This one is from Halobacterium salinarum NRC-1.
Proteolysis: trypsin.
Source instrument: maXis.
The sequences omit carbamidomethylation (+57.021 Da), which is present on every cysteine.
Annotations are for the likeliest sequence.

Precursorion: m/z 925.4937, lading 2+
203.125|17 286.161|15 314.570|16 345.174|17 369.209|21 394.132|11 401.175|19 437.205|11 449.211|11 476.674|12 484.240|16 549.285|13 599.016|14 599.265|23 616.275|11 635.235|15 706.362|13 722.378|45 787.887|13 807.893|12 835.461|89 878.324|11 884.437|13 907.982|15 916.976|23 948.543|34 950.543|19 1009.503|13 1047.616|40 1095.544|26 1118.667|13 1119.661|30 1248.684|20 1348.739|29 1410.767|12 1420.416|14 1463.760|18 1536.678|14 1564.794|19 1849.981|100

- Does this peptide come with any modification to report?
  No modifications to list.

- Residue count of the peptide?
  Residue count: 17.

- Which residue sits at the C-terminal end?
  Arginine, i.e. R.

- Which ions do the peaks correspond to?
  m/z 722.378: y6
m/z 835.461: y7 +L
m/z 948.543: y8 +I
m/z 1047.616: y9 +V
m/z 1348.739: y12 +TEA
m/z 1463.760: y13 +D
m/z 1564.794: y14 +T
m/z 369.209: b4-H2O
m/z 484.240: b5-H2O
m/z 884.437: b9-H2O
m/z 916.976: parent-NH3++
m/z 1849.981: parent

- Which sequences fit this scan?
  ALTTDTEAVILETGFLR (prob. 99%)

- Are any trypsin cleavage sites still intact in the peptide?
  It has none.

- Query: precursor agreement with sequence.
  The theoretical m/z is 925.4989, which gives an error of -5.6 ppm.

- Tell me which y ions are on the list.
  y6, y7, y8, y9, y12, y13 and y14.